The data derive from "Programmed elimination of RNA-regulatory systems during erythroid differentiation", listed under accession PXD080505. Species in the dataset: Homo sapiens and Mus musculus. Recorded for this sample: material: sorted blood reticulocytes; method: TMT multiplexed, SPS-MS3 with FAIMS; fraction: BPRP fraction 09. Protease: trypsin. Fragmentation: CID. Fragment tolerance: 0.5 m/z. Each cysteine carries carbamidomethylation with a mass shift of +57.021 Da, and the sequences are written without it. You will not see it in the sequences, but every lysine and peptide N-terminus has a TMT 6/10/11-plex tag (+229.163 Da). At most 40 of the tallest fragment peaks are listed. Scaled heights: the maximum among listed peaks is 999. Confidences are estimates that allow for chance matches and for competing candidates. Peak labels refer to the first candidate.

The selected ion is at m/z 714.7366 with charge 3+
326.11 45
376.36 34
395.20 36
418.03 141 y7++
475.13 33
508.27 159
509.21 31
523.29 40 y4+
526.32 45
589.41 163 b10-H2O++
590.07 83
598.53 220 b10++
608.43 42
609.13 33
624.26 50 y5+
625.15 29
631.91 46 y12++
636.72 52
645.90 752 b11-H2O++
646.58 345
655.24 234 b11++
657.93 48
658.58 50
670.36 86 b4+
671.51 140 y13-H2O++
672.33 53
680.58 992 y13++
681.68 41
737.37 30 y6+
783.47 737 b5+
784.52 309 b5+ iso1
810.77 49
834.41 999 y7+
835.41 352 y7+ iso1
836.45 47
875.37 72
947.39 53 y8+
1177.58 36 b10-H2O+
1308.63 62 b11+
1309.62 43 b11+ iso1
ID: MVPIIPGGNSIPLTFSNR
Conf.: very strong
Mods: only the fixed ones
Elemental formula: C94[13C]4H161N24[15N]O26S
Theoretical neutral mass: 2141.1870 Da
Precursor error: +0.5 ppm
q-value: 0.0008